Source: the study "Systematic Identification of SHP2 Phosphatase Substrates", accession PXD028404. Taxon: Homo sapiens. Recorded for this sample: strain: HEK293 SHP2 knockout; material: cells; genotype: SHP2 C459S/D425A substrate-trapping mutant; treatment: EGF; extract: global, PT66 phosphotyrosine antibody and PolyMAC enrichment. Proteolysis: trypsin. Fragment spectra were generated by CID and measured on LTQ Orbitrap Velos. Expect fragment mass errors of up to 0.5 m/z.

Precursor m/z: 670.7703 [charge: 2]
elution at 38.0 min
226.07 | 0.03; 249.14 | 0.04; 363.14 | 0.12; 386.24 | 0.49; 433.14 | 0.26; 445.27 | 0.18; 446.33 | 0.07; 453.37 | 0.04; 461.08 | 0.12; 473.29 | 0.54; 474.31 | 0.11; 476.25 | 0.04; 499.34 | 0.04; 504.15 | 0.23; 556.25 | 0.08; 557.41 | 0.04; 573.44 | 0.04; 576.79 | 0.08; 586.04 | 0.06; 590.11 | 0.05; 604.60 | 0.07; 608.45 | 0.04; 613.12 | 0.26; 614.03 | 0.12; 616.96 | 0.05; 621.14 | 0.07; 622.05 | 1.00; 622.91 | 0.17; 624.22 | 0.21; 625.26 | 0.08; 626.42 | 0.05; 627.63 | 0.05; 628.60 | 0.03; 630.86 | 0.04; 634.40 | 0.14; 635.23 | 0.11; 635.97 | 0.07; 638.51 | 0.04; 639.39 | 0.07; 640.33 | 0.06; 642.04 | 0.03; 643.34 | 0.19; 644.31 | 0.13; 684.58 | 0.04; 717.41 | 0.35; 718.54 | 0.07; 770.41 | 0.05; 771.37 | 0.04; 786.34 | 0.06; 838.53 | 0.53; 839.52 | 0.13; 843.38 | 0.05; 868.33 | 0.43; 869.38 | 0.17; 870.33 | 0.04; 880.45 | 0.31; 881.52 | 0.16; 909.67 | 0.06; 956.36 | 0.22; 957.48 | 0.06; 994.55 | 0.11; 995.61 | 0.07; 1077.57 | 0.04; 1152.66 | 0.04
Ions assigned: y3 +NT[Phospho]M[Oxidation] (461.08), y4 +Y (624.22), y6 +PF (868.33), b4 (473.29), b6 +PF (717.41), b7 +Y (880.45), b8 +N (994.55), y2-H3PO4 (249.14), y3-H3PO4 (363.14), y6-H3PO4 (770.41), b9-H3PO4 (1077.57), a4 (445.27), precursor-H3PO4++ (622.05), b4 isotope (474.31), y4 isotope (625.26), b6 isotope (718.54), y6 isotope (869.38), b7 isotope (881.52), b8 isotope (995.61)
Best hit: RTTNPFYNT[Phospho]M[Oxidation]
Confidence in the match: 99%
Other contenders: none
Modifications: phosphorylation on T9 and oxidation on M10 | Formula: C54H82N15O21PS | Calculated mass: 1339.5268 Da | Error: -0.6 ppm | Intensity explained: 47% | Bond coverage: 4 of 9